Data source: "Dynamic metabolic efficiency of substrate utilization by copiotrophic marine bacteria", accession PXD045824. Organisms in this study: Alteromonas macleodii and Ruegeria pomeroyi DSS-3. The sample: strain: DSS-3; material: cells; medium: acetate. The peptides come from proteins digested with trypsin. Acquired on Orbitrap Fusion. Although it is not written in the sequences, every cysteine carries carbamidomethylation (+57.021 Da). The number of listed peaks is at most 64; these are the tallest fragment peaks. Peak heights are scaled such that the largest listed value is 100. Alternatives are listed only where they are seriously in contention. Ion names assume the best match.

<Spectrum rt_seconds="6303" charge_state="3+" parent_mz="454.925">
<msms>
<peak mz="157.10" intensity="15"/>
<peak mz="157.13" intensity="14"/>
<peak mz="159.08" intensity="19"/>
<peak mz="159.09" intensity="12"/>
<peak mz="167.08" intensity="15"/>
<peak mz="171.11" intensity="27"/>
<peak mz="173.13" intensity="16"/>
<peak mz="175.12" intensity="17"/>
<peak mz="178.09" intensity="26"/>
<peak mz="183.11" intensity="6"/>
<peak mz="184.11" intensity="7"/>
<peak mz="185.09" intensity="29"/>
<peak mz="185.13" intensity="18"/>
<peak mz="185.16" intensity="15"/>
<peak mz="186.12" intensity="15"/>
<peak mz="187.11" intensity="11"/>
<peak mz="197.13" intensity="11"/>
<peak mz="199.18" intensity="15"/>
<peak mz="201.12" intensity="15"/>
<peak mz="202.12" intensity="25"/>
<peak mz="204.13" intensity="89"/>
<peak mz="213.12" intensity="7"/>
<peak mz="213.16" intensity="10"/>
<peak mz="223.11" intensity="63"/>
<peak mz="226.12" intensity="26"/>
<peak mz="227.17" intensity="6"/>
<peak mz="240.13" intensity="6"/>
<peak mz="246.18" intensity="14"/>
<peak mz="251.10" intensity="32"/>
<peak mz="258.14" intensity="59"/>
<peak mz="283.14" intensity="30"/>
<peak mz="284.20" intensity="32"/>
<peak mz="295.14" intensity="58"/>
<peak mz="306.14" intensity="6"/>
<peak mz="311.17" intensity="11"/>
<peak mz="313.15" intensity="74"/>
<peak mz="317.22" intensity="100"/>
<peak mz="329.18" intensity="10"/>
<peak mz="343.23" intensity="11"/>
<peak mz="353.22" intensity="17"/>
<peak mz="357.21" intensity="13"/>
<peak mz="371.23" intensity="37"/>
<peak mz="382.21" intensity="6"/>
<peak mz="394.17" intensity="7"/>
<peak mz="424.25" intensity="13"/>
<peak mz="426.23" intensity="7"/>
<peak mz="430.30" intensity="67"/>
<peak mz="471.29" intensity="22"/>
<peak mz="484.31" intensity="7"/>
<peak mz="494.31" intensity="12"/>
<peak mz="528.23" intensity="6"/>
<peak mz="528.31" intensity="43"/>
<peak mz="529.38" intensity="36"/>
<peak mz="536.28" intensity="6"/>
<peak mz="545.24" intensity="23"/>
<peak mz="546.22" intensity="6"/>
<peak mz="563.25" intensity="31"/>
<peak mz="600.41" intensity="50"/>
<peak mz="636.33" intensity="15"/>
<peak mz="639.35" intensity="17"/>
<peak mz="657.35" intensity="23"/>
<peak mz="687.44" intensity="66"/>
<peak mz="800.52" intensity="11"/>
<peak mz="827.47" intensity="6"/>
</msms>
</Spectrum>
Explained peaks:
- 186.12: y2-H2O
- 187.11: y2-NH3
- 204.13: y2
- 223.11: a2
- 240.13: int(SAV-H2O)
- 251.10: b2
- 258.14: int(SAV)
- 284.20: int(AVI)
- 295.14: int(PSQ-H2O)
- 311.17: int(SQI-H2O)
- 313.15: int(PSQ)
- 317.22: y3
- 329.18: int(SQI)
- 371.23: int(ISAV)
- 426.23: int(PSQI)
- 430.30: y4
- 545.24: b5-H2O
- 546.22: b5-NH3
- 563.25: b5
- 600.41: y6
- 687.44: y7
- 800.52: y8
Putative IDs:
1. YSPSQISAVILGK 99%
Mods: none; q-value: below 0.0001; Protein match: Chaperone protein DnaK (dnaK, Q5LWJ6); Residues: 109-121; Stretches of unproven order: Y1-S2, P3-Q5, A8-V9, G12-K13
Likely interfering peptide: IAFSLGLEGPQVK/3 at m/z 453.59, with b2 185.13, y2 246.18, y4 471.29, y5 528.31, y6 657.35, y8 827.47